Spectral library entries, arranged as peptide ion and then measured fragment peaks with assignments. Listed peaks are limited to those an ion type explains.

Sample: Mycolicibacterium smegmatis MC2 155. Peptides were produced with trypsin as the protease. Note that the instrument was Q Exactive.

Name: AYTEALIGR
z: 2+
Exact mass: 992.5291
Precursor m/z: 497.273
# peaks
{74.061, 115} imm. T
{84.045, 107} imm. E-H2O
{86.097, 768} imm. L/I
{102.055, 81} imm. E
{112.087, 45} imm. R-NH3
{136.076, 1000} imm. Y
{143.118, 48} IG-CO internal
{157.133, 39} AL-CO internal
{158.092, 80} y1-NH3
{171.113, 75} IG internal
{173.092, 40} EA-CO internal
{175.119, 241} y1
{185.129, 64} AL internal
{201.088, 44} EA internal
{203.103, 126} TE-CO internal
{207.113, 679} a2
{213.087, 48} TE-H2O internal
{215.114, 49} y2-NH3
{231.098, 121} TE internal
{232.141, 152} y2
{235.108, 160} b2
{265.118, 45} YT internal
{302.135, 133} TEA internal
{314.172, 39} EAL internal
{318.145, 37} b3-H2O
{328.199, 60} y3-NH3
{345.224, 135} y3
{415.219, 47} TEAL internal
{452.749, 55} y8-H2O²⁺
{458.309, 200} y4
{529.347, 421} y5
{658.391, 183} y6
{759.437, 341} y7
Chance of being right: 99%

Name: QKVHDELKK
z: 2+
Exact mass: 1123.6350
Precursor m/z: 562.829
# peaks
{84.046, 76} imm. E-H2O
{84.082, 538} imm. K-NH3
{86.098, 47} imm. L/I
{101.072, 59} a1
{101.109, 39} imm. K
{102.056, 30} imm. E
{110.072, 337} imm. H
{129.103, 1000} y1-H2O
{130.087, 219} y1-NH3
{147.114, 296} y1
{237.136, 54} VH internal
{239.152, 212} b2-H2O
{240.135, 153} b2-NH3
{242.188, 43} LK internal
{245.079, 28} DE internal
{253.095, 90} HD internal
{257.198, 27} y2-H2O
{275.210, 95} y2
{338.220, 36} b3-H2O
{339.204, 49} b3-NH3
{352.164, 27} VHD internal
{356.232, 57} b3
{364.126, 33} HDE-H2O internal
{382.137, 93} HDE internal
{385.216, 26} y6²⁺
{388.293, 48} y3
{476.266, 48} b4-NH3
{480.773, 38} b8-H2O²⁺
{481.207, 48} VHDE internal
{481.267, 25} b8-NH3²⁺
{489.776, 28} b8²⁺
{495.223, 79} HDEL internal
{517.340, 58} y4
{553.823, 234} precursor-H2O²⁺
{554.319, 444} precursor-NH3²⁺
{590.308, 35} b5-H2O
{591.295, 55} b5-NH3
{632.366, 68} y5
{719.349, 46} b6-H2O
{720.339, 86} b6-NH3
{769.426, 117} y6
{832.435, 56} b7-H2O
{833.425, 101} b7-NH3
{868.494, 113} y7
{960.532, 38} b8-H2O
{961.523, 40} b8-NH3
Chance of being right: 99%

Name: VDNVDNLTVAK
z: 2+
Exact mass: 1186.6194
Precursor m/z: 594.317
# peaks
{84.082, 465} imm. K-NH3
{86.097, 1000} imm. L/I
{87.056, 294} imm. N
{88.040, 110} imm. D
{129.103, 716} y1-H2O
{130.087, 149} y1-NH3
{147.113, 291} y1
{187.108, 261} a2
{200.139, 97} y2-H2O
{201.123, 108} y2-NH3
{215.103, 403} b2
{218.150, 296} y2
{317.219, 177} y3
{329.146, 360} b3
{343.161, 107} DNL internal
{418.267, 208} y4
{645.393, 128} y6
{760.419, 389} y7
{859.485, 98} y8
Chance of being right: 99%

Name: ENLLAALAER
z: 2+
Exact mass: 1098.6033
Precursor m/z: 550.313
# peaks
{84.046, 165} imm. E-H2O
{86.098, 1000} imm. L/I
{102.056, 113} a1
{157.135, 56} LA-CO internal
{158.094, 46} y1-NH3
{175.120, 328} y1
{185.130, 63} LA internal
{226.084, 249} b2-H2O
{244.094, 505} b2
{256.167, 99} LAA internal
{287.137, 49} y2-NH3
{327.203, 62} AALA internal
{339.169, 170} b3-H2O
{357.176, 201} b3
{358.174, 77} y3-NH3
{375.202, 85} y3
{488.285, 101} y4
{559.324, 304} y5
{630.361, 702} y6
{743.447, 333} y7
{856.531, 86} y8
Chance of being right: 99%

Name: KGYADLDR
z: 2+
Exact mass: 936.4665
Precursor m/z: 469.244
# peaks
{84.082, 1000} imm. K-NH3
{86.098, 130} imm. L/I
{88.041, 13} imm. D
{101.108, 42} a1
{112.088, 26} imm. R-NH3
{136.077, 100} imm. Y
{158.093, 36} y1-NH3
{169.098, 35} b2-NH3
{175.120, 210} y1
{186.125, 18} b2
{273.121, 37} y2-NH3
{350.136, 13} YAD internal
{386.204, 12} y3-NH3
{403.233, 119} y3
{407.157, 12} GYAD internal
{460.733, 30} precursor-NH3²⁺
{518.263, 30} y4
{589.297, 57} y5
{752.360, 39} y6
{809.383, 143} y7
Chance of being right: 99%